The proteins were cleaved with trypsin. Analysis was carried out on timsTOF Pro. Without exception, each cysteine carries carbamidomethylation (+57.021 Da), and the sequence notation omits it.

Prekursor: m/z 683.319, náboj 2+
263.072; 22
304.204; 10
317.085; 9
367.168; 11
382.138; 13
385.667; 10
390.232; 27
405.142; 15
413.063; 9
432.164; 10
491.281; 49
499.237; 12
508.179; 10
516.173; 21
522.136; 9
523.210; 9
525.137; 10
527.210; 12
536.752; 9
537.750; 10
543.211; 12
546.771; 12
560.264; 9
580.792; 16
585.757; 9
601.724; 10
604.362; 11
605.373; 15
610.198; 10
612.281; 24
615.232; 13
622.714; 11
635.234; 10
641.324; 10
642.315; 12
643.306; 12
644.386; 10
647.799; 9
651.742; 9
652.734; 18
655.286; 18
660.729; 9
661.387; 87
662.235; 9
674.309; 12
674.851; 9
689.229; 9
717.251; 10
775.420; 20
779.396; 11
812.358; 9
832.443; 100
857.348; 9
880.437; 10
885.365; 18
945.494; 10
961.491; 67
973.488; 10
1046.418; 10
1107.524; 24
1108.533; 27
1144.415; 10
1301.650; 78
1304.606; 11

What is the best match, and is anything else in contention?
AADM(+15.99)EGNGLTSVGK, 0.99

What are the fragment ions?
y4 390.232 | y5 +T 491.281 | y6 +L 604.362 | y7 +G 661.387 | y8 +N 775.420 | y9 +G 832.443 | y10 +E 961.491 | y11 +M(+15.99) 1108.533 | y12++ +D 612.281 | y13++ +A 647.799 | b4 405.142 | b5-H2O 516.173 | b6-CH4SO 527.210 | b9-H2O 857.348 | b11-NH3 1046.418 | p-H2O++ 674.309

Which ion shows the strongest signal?
m/z 832.443 is due to y9, that is, the last 9 residues (GNGLTSVGK), charge 1+.

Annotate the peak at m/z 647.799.
m/z 647.799 represents y13++, namely the last 13 residues (ADMEGNGLTSVGK), charge 2+.

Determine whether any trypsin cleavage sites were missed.
Count: 0.